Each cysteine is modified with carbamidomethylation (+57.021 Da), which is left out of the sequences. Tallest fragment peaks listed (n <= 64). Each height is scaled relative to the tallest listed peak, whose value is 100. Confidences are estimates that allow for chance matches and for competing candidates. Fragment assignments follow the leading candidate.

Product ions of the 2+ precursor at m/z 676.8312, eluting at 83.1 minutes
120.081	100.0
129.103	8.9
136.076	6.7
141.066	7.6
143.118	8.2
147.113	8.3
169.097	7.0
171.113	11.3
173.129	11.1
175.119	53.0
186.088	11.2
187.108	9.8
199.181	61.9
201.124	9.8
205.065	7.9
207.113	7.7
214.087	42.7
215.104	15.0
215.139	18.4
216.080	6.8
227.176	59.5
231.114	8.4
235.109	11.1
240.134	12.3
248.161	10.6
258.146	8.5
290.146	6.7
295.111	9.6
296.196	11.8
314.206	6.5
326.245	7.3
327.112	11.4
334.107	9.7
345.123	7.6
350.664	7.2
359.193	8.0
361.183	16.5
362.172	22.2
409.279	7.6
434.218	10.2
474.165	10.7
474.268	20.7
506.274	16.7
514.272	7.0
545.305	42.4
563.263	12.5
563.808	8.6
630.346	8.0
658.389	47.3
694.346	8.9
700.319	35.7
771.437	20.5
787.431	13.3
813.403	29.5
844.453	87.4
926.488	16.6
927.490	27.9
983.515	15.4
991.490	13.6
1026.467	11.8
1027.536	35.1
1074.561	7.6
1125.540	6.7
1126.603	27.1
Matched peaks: 120.081 immonium F, 844.453 y8, 175.119 y1, 658.389 y6, 545.305 y5, 927.490 y9-CH4SO, 362.172 b3, 474.268 y4, 361.183 y3, 215.104 b2, 991.490 y9, 787.431 y7, 187.108 a2, 334.107 int(M(ox)GE), 1074.561 y10-CH4SO, 290.146 y2
Shortlist:
  VDFM(ox)GEIALADR - confident
Mods: oxidation on M4 | Molecular formula: C58H93N15O20S | Theoretical neutral mass: 1351.6442 Da | Precursor error: +2.7 ppm | Intensity explained: 41% | Bond coverage: 10 of 11 | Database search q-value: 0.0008
Likely also present: ILVTLLHEMQR (2+, m/z 676.89): 227.176 b2, 326.245 b3, 434.218 y3, 563.263 y4, 700.319 y5, 813.403 y6, 926.488 y7, 1027.536 y8, 1126.603 y9

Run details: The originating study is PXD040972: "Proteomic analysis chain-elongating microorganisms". Sample conditions: organism: Clostridium kluyveri-dominated enrichment culture; material: cell pellet; medium: mineral medium. The protease used was trypsin. Fragmentation: HCD; instrument: Q Exactive.